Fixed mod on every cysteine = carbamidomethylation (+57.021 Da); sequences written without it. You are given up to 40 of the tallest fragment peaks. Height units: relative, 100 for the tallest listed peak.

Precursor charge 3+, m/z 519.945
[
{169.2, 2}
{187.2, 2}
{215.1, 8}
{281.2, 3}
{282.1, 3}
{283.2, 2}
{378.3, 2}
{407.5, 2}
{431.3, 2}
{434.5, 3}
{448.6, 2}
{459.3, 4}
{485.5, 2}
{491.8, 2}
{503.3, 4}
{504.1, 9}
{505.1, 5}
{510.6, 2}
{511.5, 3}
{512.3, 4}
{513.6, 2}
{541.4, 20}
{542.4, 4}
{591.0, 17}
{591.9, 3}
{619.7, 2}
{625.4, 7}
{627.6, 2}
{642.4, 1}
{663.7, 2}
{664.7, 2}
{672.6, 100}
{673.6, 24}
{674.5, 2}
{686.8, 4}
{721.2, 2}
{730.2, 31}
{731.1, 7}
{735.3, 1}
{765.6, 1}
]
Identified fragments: 434.5 y7 2+ | 541.4 y9 2+ | 591.0 y10 2+ | 672.6 y11 2+ | 730.2 y12 2+ | 215.1 b2
Sequence: VDYVVDLLDLHEK
Posterior probability: 0.99
Other contenders: nothing close
Modified residues: none; Elemental formula: C71H112N16O23; Monoisotopic mass: 1556.8086 Da; Intensity explained: 60%; Cleavages seen: 5 of 12; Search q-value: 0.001; From protein: ATP-binding_cassette_subfamily_A_-_member_1_-_putative (LINF_290011200, A0A6L0XNI8); Protein positions: 783-795; Measured neutral mass: 1556.813 Da

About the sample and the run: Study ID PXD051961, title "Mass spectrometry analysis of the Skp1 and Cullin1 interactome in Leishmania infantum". Origin (species): Leishmania infantum. Digestion of the proteins employed trypsin. Measured on LTQ Orbitrap Velos (CID). Low-resolution MS/MS; allow 0.5 m/z on fragment masses.